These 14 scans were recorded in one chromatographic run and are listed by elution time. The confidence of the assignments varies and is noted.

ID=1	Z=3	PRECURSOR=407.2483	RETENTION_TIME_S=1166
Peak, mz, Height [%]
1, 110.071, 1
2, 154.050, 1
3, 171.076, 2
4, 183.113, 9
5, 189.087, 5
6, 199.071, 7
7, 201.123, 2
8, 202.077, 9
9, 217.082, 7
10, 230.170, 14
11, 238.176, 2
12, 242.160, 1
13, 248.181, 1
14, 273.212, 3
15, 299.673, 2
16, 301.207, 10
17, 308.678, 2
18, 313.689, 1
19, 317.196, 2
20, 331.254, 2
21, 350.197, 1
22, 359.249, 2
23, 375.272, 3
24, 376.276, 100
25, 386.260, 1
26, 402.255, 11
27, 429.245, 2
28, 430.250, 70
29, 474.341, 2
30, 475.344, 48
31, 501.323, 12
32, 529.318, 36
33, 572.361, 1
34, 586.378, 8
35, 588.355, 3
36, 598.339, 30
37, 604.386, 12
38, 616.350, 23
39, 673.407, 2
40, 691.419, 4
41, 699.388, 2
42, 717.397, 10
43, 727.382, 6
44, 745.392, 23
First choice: [TMT6plex]-AEVSEVK[TMT6plex] [90%]
Mass error: +0.4 ppm
Precursor neutral mass: 1218.723 Da
Fragment annotation: 376.276 [y(1)]; 430.250 [b(2)]; 475.344 [y(2)]; 529.318 [b(3)]; 598.339 [b(4)-H2O]; 745.392 [b(5)]; 616.350 [b(4)]; 230.170 [intact tag]; 501.323 [a(3)]; 604.386 [y(3)]; 402.255 [a(2)]; 301.207 [b(1)]; 717.397 [a(5)]; 586.378 [y(3)-H2O]; 199.071 [int(SE-H2O)]; 217.082 [int(SE)]; 727.382 [b(5)-H2O]; 189.087 [int(SE-CO)]; 691.419 [y(4)]; 588.355 [a(4)]; 273.212 [a(1)]; 238.176 [y(2)^2]; 359.249 [y(1)-NH3]; 673.407 [y(4)-H2O]

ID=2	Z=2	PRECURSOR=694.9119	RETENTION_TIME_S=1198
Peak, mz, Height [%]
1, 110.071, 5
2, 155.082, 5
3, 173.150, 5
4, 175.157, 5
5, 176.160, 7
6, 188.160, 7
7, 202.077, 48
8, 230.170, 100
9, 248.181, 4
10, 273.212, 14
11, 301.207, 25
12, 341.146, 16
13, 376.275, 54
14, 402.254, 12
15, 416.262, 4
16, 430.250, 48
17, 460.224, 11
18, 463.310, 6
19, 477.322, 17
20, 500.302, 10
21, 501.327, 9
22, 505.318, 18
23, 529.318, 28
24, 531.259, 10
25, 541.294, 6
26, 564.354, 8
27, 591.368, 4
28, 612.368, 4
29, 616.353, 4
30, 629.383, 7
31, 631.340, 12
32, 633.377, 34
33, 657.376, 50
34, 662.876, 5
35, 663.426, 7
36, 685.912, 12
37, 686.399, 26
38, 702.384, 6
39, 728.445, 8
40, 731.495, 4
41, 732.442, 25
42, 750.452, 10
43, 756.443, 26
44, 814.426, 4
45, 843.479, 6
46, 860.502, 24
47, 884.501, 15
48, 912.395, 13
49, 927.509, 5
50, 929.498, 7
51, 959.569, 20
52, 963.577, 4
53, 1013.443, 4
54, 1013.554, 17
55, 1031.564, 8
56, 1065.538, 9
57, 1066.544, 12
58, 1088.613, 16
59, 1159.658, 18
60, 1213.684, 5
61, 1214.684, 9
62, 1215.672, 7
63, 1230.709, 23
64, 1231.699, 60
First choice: [TMT6plex]-AEVQVQEK[TMT6plex] [98%]
Mass error: +1.1 ppm
Precursor neutral mass: 1387.809 Da
Fragment annotation: 230.170 [intact tag]; 376.275 [y(1)]; 657.376 [b(4)]; 430.250 [b(2)]; 633.377 [y(3)]; 529.318 [b(3)]; 756.443 [b(5)]; 686.399 [precursor-NH3^2]; 301.207 [b(1)]; 732.442 [y(4)]; 860.502 [y(5)]; 959.569 [y(6)]; 505.318 [y(2)]; 1013.554 [b(7)]; 1088.613 [y(7)]; 884.501 [b(6)]; 273.212 [a(1)]; 402.254 [a(2)]; 501.327 [a(3)]; 728.445 [a(5)]; 629.383 [a(4)]; 843.479 [y(5)-NH3]; 616.353 [y(3)-NH3]

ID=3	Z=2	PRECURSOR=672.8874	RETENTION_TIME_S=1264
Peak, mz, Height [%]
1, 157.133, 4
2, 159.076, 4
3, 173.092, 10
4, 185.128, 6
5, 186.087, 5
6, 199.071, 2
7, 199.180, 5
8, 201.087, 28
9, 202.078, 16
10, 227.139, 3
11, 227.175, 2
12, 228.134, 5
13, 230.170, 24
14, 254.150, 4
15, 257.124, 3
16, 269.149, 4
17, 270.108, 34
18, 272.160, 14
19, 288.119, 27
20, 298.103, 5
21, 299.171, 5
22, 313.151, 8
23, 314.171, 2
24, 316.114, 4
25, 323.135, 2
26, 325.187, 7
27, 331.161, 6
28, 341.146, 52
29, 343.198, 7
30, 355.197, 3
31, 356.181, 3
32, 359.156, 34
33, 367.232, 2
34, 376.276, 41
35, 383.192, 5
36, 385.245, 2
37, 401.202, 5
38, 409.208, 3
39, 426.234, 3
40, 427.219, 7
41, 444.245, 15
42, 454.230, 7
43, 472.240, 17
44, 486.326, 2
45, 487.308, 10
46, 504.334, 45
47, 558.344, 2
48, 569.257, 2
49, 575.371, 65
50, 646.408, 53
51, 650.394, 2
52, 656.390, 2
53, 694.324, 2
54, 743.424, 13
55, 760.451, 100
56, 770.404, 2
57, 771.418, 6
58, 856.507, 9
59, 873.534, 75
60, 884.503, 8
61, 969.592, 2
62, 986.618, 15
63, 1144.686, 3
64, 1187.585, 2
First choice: not identified
Precursor neutral mass: 1343.760 Da

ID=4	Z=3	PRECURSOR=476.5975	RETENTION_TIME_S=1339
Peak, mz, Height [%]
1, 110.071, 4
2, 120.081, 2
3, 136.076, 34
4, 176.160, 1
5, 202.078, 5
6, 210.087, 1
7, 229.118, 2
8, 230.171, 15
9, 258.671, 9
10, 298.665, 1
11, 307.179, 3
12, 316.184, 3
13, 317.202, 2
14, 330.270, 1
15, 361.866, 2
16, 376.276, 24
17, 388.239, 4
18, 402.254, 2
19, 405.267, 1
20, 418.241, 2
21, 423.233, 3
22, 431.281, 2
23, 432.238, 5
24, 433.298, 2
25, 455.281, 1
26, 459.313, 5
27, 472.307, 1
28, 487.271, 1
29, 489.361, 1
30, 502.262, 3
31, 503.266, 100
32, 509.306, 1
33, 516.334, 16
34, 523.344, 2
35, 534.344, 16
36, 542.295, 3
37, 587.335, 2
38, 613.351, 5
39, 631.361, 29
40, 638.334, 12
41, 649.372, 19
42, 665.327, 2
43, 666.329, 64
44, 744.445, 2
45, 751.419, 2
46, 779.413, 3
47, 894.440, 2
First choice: [TMT6plex]-SADYIDGTK[TMT6plex] [95%]
Mass error: -0.2 ppm
Precursor neutral mass: 1426.771 Da
Fragment annotation: 503.266 [b(3)]; 666.329 [b(4)]; 136.076 [Imm-Y]; 631.361 [y(4)-H2O]; 376.276 [y(1)]; 649.372 [y(4)]; 516.334 [y(3)-H2O]; 534.344 [y(3)]; 230.171 [intact tag]; 638.334 [a(4)]; 258.671 [y(3)-H2O^2]; 459.313 [y(2)-H2O]; 388.239 [b(2)]; 316.184 [y(4)-H2O^2]; 779.413 [b(5)]; 317.202 [b(1)]; 894.440 [b(6)]; 229.118 [int(ID)]; 744.445 [y(5)-H2O]; 751.419 [a(5)]

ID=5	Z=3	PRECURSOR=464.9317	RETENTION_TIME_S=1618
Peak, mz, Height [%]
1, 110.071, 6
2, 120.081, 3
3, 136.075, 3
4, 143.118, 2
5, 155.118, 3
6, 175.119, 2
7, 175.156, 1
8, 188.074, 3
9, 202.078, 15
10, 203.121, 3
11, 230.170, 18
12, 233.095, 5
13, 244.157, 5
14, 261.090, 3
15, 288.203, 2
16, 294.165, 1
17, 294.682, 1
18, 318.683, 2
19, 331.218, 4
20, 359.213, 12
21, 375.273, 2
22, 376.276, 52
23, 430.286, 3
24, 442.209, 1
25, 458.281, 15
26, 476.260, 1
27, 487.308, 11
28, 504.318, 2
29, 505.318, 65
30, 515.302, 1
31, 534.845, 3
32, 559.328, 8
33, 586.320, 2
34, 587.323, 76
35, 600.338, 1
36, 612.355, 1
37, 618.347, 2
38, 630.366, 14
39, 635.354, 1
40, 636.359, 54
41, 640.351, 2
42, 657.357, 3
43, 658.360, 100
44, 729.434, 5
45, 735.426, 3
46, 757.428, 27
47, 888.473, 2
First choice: [TMT6plex]-EVEAVMEK[TMT6plex] [98%]
Mass error: -0.2 ppm
From protein: Dephospho-CoA kinase (coaE, A0A1Z3W5N2)
Precursor neutral mass: 1391.773 Da
Fragment annotation: 658.360 [b(4)]; 587.323 [b(3)]; 505.318 [y(2)]; 636.359 [y(3)]; 376.276 [y(1)]; 757.428 [b(5)]; 230.170 [intact tag]; 458.281 [b(2)]; 630.366 [a(4)]; 359.213 [b(1)]; 487.308 [y(2)-H2O]; 559.328 [a(3)]; 729.434 [a(5)]; 233.095 [int(ME-CO)]; 244.157 [y(2)-H2O^2]; 331.218 [a(1)]; 430.286 [a(2)]; 261.090 [int(ME)]; 735.426 [y(4)]; 640.351 [b(4)-H2O]; 318.683 [y(3)^2]; 618.347 [y(3)-H2O]; 888.473 [b(6)]

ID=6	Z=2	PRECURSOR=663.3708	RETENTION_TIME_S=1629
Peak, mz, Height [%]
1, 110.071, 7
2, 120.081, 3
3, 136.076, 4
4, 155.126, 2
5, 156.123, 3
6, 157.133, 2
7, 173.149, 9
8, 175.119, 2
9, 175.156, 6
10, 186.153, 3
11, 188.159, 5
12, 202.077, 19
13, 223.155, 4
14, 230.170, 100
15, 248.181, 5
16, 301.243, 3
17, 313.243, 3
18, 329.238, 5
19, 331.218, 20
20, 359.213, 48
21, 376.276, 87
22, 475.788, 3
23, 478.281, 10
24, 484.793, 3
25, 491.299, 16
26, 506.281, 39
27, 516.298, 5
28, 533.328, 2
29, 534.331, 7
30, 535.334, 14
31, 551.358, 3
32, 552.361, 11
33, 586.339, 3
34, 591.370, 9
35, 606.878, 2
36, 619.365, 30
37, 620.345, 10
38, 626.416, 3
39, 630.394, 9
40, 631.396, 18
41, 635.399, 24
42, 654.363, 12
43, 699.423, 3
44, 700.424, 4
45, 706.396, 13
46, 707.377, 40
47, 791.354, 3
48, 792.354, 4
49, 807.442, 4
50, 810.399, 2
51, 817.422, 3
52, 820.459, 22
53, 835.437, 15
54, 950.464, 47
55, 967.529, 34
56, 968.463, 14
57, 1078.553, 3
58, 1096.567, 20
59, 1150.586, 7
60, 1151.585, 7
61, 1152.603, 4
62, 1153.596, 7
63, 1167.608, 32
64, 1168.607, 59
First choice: [TMT6plex]-EFLSEDK[TMT6plex] [85%]
Mass error: -0.7 ppm
Precursor neutral mass: 1324.727 Da
Fragment annotation: 230.170 [intact tag]; 376.276 [y(1)]; 359.213 [b(1)]; 950.464 [b(6)]; 707.377 [y(4)]; 506.281 [b(2)]; 967.529 [y(6)]; 619.365 [b(3)]; 820.459 [y(5)]; 331.218 [a(1)]; 491.299 [y(2)]; 835.437 [b(5)]; 706.396 [b(4)]; 654.363 [precursor-H2O^2]; 620.345 [y(3)]; 478.281 [a(2)]; 591.370 [a(3)]; 807.442 [a(5)]; 817.422 [b(5)-H2O]; 120.081 [Imm-F]

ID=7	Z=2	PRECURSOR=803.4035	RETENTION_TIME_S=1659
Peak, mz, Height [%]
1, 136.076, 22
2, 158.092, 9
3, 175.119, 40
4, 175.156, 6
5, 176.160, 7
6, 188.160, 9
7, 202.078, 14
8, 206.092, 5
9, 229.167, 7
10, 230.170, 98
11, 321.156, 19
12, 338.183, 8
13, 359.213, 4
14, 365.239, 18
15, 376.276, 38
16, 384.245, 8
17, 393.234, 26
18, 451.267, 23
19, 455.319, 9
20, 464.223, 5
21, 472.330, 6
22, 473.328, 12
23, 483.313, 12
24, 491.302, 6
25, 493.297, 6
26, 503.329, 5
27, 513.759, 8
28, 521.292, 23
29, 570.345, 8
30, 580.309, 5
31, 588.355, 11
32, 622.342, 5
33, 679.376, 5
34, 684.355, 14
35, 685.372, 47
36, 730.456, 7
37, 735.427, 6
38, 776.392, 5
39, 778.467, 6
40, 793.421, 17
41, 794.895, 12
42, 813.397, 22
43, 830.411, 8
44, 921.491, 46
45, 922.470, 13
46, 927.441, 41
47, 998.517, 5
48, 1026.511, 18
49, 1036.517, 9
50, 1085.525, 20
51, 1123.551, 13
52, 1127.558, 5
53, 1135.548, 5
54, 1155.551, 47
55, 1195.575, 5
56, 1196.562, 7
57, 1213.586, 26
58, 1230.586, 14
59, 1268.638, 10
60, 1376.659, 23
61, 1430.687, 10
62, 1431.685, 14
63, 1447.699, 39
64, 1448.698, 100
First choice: [TMT6plex]-YQYENVEIYR [90%]
Mass error: -7.0 ppm
Precursor neutral mass: 1604.792 Da
Fragment annotation: 230.170 [intact tag]; 1155.551 [b(7)]; 927.441 [b(5)]; 175.119 [y(1)]; 393.234 [b(1)]; 1213.586 [y(9)]; 521.292 [b(2)]; 451.267 [y(3)]; 813.397 [b(4)]; 136.076 [Imm-Y]; 1085.525 [y(8)]; 321.156 [y(2)-NH3]; 1026.511 [b(6)]; 365.239 [a(1)]; 793.421 [y(6)]; 684.355 [b(3)]; 922.470 [y(7)]; 794.895 [precursor-NH3^2]; 1268.638 [b(8)]; 158.092 [y(1)-NH3]; 338.183 [y(2)]; 1196.562 [y(9)-NH3]; 493.297 [a(2)]; 998.517 [a(6)]; 679.376 [y(5)]; 580.309 [y(4)]; 1127.558 [a(7)]; 1195.575 [y(9)-H2O]; 776.392 [y(6)-NH3]

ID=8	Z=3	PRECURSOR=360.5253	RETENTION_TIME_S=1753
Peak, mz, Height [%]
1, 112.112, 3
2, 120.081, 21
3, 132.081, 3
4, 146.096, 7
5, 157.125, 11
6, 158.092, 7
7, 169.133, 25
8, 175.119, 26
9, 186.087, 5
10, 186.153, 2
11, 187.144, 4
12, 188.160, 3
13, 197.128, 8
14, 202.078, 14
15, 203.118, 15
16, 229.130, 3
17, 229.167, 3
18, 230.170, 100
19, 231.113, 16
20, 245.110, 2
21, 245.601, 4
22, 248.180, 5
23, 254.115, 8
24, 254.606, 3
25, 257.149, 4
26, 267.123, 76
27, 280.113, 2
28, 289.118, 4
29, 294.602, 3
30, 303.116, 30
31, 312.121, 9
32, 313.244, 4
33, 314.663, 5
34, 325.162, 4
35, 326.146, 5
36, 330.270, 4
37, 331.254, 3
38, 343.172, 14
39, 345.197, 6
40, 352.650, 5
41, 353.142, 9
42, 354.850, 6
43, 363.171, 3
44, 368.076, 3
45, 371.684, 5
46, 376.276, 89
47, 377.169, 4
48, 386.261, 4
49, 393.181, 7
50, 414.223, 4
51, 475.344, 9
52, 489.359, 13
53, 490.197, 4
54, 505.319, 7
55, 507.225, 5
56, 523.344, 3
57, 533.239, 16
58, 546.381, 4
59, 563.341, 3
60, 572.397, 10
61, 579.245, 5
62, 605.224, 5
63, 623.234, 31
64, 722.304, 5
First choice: [Acetyl]-MSTQDVK[TMT6plex] [30%]
Precursor neutral mass: 1078.554 Da
Fragment annotation: 230.170 [intact tag]; 376.276 [y(1)]; 475.344 [y(2)]; 354.850 [precursor-NH3^3]; 605.224 [b(5)]; 490.197 [b(4)]

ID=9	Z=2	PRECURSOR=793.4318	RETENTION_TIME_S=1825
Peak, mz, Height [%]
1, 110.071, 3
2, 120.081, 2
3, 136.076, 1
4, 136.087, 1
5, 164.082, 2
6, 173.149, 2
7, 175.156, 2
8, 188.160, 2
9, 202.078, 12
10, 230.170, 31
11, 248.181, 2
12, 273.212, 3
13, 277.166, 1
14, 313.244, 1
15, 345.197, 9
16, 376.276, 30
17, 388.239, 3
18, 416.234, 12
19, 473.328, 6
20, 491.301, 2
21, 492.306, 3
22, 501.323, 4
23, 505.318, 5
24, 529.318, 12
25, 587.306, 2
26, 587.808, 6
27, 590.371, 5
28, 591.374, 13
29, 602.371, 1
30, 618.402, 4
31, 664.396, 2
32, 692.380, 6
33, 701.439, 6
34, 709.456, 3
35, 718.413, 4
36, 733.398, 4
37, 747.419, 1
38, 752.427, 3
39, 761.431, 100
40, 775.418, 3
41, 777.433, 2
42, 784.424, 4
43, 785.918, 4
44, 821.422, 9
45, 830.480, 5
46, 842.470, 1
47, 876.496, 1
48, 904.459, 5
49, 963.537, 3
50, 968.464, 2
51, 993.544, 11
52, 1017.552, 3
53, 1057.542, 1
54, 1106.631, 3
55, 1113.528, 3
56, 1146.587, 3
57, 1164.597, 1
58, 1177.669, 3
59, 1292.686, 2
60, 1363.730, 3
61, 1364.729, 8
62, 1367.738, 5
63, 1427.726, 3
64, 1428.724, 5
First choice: [TMT6plex]-DAIYEM[Oxidation]IEK[TMT6plex] [95%]
Mass error: +1.0 ppm
Precursor neutral mass: 1584.849 Da
Fragment annotation: 761.431 [precursor-CH4SO^2]; 230.170 [intact tag]; 376.276 [y(1)]; 529.318 [b(3)]; 416.234 [b(2)]; 993.544 [y(6)-CH4SO]; 345.197 [b(1)]; 821.422 [b(5)]; 701.439 [y(4)-CH4SO]; 692.380 [b(4)]; 505.318 [y(2)]; 904.459 [b(6)-CH4SO]; 830.480 [y(5)-CH4SO]; 501.323 [a(3)]; 784.424 [precursor-H2O^2]; 618.402 [y(3)]; 388.239 [a(2)]; 1146.587 [b(8)-CH4SO]; 1106.631 [y(7)-CH4SO]; 1177.669 [y(8)-CH4SO]; 1017.552 [b(7)-CH4SO]; 968.464 [b(6)]; 136.076 [Imm-Y]; 1057.542 [y(6)]

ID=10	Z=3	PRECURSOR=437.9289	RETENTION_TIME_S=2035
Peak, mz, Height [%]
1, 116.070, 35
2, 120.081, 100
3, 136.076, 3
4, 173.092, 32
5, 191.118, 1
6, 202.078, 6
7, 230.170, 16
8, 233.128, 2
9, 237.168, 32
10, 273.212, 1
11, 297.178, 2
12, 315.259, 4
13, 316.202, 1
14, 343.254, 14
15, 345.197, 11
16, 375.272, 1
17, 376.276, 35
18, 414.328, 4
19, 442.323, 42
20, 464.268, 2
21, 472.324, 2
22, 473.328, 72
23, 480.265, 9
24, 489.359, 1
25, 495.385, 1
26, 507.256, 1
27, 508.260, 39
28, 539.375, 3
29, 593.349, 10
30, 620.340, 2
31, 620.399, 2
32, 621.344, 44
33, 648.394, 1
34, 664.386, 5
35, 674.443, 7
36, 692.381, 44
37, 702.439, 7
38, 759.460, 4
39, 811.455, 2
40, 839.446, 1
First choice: [TMT6plex]-DYIAFPK[TMT6plex] [85%]
Mass error: +0.6 ppm
Precursor neutral mass: 1310.765 Da
Fragment annotation: 120.081 [Imm-F]; 473.328 [y(2)]; 621.344 [b(3)]; 692.381 [b(4)]; 508.260 [b(2)]; 376.276 [y(1)]; 237.168 [y(2)^2]; 230.170 [intact tag]; 345.197 [b(1)]; 593.349 [a(3)]; 480.265 [a(2)]; 664.386 [a(4)]; 136.076 [Imm-Y]; 620.399 [y(3)]; 811.455 [a(5)]; 839.446 [b(5)]

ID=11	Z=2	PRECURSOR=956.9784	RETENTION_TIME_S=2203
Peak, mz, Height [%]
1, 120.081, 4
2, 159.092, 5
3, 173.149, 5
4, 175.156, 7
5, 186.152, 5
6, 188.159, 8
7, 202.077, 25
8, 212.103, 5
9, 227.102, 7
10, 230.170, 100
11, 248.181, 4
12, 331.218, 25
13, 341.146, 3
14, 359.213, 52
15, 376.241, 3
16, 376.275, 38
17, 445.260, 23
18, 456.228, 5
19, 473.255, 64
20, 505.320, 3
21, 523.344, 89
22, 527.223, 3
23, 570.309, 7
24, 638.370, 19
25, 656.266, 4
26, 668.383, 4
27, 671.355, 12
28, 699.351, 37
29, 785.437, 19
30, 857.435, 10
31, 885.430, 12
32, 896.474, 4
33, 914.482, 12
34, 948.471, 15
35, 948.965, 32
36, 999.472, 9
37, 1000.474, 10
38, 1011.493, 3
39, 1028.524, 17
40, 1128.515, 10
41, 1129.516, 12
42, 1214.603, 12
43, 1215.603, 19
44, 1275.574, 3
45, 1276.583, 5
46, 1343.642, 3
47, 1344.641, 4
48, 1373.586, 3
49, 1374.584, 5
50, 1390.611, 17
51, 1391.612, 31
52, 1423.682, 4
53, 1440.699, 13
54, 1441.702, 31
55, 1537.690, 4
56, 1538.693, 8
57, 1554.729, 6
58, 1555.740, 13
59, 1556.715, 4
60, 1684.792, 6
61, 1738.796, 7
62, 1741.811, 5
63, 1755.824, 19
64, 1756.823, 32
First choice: no reliable match
Precursor neutral mass: 1911.942 Da

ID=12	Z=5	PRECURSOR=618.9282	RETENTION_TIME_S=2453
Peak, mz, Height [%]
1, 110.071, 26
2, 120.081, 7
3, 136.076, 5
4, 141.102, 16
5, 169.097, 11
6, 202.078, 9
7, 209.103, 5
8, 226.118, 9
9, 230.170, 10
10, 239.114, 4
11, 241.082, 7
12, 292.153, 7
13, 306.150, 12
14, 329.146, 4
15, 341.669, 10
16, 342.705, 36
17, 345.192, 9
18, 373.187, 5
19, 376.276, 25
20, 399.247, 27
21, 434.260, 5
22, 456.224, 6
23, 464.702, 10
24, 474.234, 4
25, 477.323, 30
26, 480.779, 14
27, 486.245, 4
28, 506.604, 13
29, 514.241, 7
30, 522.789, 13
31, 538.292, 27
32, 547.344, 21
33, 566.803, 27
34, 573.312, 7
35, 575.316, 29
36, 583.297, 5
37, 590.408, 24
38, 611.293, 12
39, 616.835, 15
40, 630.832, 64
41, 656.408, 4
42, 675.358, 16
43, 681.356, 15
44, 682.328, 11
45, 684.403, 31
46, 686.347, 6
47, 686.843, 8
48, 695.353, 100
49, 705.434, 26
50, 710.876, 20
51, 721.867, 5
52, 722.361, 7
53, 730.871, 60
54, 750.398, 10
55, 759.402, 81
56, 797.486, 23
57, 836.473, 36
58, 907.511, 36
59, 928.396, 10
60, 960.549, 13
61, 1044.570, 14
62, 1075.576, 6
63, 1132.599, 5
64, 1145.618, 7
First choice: unidentified
Precursor neutral mass: 3089.605 Da

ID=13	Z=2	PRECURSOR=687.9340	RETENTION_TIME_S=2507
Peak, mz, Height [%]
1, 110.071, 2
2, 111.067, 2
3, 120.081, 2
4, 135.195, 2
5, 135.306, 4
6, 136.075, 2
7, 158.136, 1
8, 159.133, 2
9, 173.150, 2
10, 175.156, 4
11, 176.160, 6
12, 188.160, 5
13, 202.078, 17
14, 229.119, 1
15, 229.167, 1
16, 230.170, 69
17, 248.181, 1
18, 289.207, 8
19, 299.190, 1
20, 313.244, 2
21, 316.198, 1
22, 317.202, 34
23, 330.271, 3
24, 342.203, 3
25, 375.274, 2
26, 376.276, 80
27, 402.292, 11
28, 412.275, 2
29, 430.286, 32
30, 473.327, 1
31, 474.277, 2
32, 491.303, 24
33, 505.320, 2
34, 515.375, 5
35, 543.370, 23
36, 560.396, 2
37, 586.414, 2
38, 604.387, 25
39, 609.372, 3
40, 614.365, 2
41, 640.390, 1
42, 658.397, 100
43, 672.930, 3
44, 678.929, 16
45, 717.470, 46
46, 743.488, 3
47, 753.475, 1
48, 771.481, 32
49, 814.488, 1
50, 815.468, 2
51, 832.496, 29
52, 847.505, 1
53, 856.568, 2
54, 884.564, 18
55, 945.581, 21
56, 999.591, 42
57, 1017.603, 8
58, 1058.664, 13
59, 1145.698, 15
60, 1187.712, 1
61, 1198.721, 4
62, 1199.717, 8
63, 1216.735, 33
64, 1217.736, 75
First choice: [TMT6plex]-SLLDIIDK[TMT6plex] [95%]
Mass error: -0.1 ppm
Precursor neutral mass: 1373.853 Da
Fragment annotation: 658.397 [b(4)]; 376.276 [y(1)]; 230.170 [intact tag]; 717.470 [y(4)]; 999.591 [b(7)]; 317.202 [b(1)]; 771.481 [b(5)]; 430.286 [b(2)]; 832.496 [y(5)]; 604.387 [y(3)]; 491.303 [y(2)]; 543.370 [b(3)]; 945.581 [y(6)]; 884.564 [b(6)]; 678.929 [precursor-H2O^2]; 1058.664 [y(7)]; 402.292 [a(2)]; 289.207 [a(1)]; 515.375 [a(3)]; 342.203 [int(LLD)]; 743.488 [a(5)]; 474.277 [y(2)-NH3]; 412.275 [b(2)-H2O]; 815.468 [y(5)-NH3]; 856.568 [a(6)]; 229.119 [int(LD)]; 814.488 [y(5)-H2O]; 753.475 [b(5)-H2O]; 640.390 [b(4)-H2O]

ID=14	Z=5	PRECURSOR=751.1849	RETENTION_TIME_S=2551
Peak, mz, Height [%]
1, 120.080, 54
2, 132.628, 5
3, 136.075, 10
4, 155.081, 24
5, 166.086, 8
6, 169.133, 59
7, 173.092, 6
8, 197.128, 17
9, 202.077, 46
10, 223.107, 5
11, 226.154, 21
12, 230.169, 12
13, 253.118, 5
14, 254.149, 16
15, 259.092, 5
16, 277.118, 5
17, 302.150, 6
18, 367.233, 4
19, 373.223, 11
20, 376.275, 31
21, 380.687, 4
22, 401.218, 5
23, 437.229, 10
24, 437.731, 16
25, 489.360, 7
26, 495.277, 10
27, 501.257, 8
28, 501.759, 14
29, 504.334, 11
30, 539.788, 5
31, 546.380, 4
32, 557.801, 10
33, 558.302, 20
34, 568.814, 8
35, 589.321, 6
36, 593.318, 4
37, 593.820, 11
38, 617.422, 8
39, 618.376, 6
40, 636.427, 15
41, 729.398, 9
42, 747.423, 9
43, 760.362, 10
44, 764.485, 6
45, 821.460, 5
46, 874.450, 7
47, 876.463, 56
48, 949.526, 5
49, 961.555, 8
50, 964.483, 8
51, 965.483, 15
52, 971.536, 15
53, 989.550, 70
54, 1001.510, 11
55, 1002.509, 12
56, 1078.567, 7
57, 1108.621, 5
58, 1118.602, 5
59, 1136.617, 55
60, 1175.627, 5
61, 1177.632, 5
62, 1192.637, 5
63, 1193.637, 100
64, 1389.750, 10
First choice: [TMT6plex]-EQLELEGDLQQEAAETEDFIEGVNAFLQK[TMT6plex] [60%]
Precursor neutral mass: 3750.888 Da
Fragment annotation: 120.080 [Imm-F]; 376.275 [y(1)]; 230.169 [intact tag]; 504.334 [y(2)]; 729.398 [b(4)]; 617.422 [y(3)]; 764.485 [y(4)]

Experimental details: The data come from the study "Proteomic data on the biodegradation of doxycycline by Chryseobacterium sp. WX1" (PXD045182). Species of origin: Chryseobacterium sp. P567. Recorded for this sample: strain: WX1; material: cells; time: 24 h; medium: doxycycline degradation medium. Proteins were proteolysed with trypsin. The fragmentation method was HCD, and the measurements were made on Orbitrap Exploris 480.